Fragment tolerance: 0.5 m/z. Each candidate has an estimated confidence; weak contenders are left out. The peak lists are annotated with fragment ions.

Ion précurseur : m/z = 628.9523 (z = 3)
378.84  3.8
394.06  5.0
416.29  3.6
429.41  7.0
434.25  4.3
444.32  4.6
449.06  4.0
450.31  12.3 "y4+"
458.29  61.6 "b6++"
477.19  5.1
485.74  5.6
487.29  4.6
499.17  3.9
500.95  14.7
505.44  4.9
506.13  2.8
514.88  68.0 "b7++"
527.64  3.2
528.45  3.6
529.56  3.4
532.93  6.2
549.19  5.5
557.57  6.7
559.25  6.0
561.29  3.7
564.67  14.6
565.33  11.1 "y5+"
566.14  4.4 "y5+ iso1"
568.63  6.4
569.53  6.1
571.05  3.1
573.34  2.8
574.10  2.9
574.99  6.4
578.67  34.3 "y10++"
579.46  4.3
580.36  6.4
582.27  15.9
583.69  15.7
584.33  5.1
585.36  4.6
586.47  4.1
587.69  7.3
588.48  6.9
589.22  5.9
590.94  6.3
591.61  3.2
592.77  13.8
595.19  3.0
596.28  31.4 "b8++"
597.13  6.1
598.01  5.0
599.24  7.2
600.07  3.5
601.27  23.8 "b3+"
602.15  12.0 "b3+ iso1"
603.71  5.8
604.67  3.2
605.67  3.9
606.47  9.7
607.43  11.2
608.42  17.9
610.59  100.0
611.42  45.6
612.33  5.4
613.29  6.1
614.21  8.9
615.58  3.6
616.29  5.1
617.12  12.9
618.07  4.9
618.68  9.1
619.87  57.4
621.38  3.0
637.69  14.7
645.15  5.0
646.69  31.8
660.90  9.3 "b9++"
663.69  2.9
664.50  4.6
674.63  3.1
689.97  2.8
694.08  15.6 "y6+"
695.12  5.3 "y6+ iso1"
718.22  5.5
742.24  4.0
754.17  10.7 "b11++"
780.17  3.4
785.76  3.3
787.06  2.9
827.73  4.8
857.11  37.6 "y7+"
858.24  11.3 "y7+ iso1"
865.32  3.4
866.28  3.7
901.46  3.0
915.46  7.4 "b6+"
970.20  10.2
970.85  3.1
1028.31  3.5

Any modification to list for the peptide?
Yes. What should be reported: a TMT 6/10/11-plex tag on the N-terminus, oxidation on M3 and oxidation on M12.

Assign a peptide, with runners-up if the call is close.
[+229.1629]-HSM[+15.9949]QGEIYEDAM[+15.9949]GR (99%)